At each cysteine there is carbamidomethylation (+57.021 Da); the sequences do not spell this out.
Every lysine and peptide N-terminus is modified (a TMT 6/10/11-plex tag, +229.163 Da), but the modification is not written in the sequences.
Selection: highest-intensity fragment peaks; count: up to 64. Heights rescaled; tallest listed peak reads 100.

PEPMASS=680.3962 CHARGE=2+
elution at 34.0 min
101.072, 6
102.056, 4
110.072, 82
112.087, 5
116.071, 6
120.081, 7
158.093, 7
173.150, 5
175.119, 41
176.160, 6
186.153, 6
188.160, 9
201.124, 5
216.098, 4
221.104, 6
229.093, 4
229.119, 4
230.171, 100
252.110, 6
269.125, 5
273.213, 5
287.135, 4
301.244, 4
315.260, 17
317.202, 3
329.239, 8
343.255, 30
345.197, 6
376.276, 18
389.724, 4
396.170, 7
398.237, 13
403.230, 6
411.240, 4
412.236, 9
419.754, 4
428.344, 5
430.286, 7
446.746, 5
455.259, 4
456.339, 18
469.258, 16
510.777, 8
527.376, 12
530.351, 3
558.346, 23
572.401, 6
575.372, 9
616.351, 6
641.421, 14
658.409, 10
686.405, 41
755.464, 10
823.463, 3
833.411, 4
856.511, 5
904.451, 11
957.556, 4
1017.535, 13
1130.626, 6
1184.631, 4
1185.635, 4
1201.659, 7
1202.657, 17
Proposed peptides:
  LIANNTTVER (very high)
Formula: C55[13C]4H103N16[15N]O19
Monoisotopic mass: 1358.7721 Da
Share of listed intensity explained: 42%
Bond coverage: 8 of 9
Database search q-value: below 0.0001
Source protein: Actin-like protein 6A (Actl6a, Q9Z2N8)
Protein positions: 380-389
Protein's organism: Mus musculus
Ion assignments:
- imm(E), 102.056
- imm(R-NH3), 112.087
- y1-NH3, 158.093
- y1, 175.119
- intact tag, 230.171
- y2-NH3, 287.135
- a1, 315.260
- b1, 343.255
- y3, 403.230
- a2, 428.344
- b2, 456.339
- b3, 527.376
- b4, 641.421
- b5, 755.464
- y7, 833.411
- b6, 856.511
- y8, 904.451
- b7, 957.556
- y9, 1017.535

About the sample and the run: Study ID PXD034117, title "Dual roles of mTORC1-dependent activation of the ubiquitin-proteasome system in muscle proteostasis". The material is from Mus musculus. Proteins were subjected to digestion with trypsin. MS used: Q Exactive HF.